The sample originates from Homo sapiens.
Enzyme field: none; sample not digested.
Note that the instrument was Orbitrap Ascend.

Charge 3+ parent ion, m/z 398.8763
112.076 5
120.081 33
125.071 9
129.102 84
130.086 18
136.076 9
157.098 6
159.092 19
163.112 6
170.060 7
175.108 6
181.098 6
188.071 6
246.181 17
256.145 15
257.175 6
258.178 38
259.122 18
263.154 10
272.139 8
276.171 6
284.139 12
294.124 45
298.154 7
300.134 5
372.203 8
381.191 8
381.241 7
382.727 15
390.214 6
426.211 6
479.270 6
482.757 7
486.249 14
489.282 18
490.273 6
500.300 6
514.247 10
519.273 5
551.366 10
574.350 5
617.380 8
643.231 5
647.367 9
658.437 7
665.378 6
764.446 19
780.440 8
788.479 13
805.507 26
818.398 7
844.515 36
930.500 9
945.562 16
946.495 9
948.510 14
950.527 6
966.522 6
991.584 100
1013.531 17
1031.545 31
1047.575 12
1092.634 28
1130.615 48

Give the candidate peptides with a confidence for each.
M(+15.99)PWFKGWKV
Certainty: 0.98

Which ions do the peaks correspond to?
{"246.181": "y2", "489.282": "y4", "617.380": "y5", "764.446": "y6", "382.727": "y6 2+", "950.527": "y7", "1047.575": "y8", "181.098": "b2-CH4SO", "514.247": "b4-CH4SO", "1013.531": "b8-CH4SO", "120.081": "imm(F)", "159.092": "imm(W)"}

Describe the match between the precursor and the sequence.
The calculated m/z comes out at 398.8758, for an error of +1.3 ppm.

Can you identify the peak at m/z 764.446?
The identity of the m/z 764.446 peak is y6: the last 6 residues (FKGWKV), charge 1+.

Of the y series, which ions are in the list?
y2, y4, y5, y6, y7 and y8.